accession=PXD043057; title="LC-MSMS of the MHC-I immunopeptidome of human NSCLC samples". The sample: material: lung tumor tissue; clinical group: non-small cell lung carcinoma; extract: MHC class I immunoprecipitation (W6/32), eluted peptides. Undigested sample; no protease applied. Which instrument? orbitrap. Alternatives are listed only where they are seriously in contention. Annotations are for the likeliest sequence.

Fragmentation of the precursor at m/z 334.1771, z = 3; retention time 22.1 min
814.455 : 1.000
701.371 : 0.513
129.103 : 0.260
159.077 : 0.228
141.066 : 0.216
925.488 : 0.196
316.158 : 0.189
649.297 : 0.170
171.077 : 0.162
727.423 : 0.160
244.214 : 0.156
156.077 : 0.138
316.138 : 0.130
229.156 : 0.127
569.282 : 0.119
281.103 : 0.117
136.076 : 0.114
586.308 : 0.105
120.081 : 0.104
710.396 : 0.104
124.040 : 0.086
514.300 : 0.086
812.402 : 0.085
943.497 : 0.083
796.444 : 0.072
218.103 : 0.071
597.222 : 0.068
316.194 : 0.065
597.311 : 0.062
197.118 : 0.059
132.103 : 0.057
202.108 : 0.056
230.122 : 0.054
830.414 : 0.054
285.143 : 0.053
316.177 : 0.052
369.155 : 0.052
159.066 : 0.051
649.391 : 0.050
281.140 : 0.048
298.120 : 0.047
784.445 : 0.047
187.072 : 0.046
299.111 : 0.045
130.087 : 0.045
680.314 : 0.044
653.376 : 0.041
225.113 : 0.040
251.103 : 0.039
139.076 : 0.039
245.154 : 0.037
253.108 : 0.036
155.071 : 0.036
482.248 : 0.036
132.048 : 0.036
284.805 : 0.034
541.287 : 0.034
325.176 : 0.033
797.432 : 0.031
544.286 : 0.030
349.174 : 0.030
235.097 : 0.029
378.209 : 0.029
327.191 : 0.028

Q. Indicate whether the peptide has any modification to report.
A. No modification to report.

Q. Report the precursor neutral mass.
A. The expression (m/z − 1.00728) × 3 evaluates to 999.509 Da.

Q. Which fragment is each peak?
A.
814.455: y7
159.077: a2
925.488: y8-H2O
727.423: y6
229.156: y2
710.396: y6-NH3
514.300: y4
943.497: y8
796.444: y7-H2O
132.103: y1
187.072: b2
653.376: y5-NH3
797.432: y7-NH3
327.191: y5-NH3^2

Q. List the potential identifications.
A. GESGRERPL
Assignment confidence: very high, 99%

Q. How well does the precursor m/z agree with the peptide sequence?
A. Theory gives m/z 334.1772; the error is then -0.3 ppm.

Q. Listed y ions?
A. y1, y2, y4, y6, y7 and y8.